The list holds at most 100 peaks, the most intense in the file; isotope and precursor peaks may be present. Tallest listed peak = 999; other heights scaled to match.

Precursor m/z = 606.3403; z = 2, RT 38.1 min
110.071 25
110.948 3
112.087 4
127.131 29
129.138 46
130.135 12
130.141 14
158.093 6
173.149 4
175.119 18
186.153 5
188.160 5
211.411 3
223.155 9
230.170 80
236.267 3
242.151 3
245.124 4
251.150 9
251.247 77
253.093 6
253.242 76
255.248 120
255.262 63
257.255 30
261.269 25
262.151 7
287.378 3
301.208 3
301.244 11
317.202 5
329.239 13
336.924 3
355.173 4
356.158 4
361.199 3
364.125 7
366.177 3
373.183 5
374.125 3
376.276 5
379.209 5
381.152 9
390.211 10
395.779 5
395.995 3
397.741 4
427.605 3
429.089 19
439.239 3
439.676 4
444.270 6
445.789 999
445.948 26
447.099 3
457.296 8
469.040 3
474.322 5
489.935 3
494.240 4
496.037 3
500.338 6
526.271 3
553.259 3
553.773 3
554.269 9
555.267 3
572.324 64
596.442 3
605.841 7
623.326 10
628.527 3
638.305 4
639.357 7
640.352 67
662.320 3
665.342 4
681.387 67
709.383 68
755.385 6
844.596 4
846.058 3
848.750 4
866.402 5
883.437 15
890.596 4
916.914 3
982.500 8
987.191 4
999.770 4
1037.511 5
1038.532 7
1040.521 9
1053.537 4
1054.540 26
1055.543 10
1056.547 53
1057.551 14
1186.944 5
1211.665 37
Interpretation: (+229.16)-VQDHIQSR
Assignment confidence: fairly high, 90%
Other candidates: none in contention
Precursor mass error: +3.2 ppm | Explained intensity: 26% | Backbone bonds with an ion: 7 of 7 | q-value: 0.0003 | Neutral mass: 1210.666 Da
Peak identities:
imm(H)	110.071
imm(R-NH3)	112.087
reporter	127.131
reporter	129.138
reporter	130.135
reporter	130.141
y1-NH3	158.093
y1	175.119
cleaved tag	230.170
y2-NH3	245.124
y2	262.151
a1	301.244
b1	329.239
y3-NH3	373.183
y3	390.211
b2	457.296
b3	572.324
y5-NH3	623.326
y5	640.352
a4	681.387
b4	709.383
y6	755.385
y7	883.437
precursor	1211.665

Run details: Sample species: Cyprinodon variegatus. Sample conditions: run type: fraction series; material: liver; sex: male; TMT mix: 5 ethinyl estradiol 100 ng/L pools and 5 solvent control (DMSO) pools; time: 7 days exposure. Protease used: trypsin. Instrument used: LTQ Orbitrap Elite.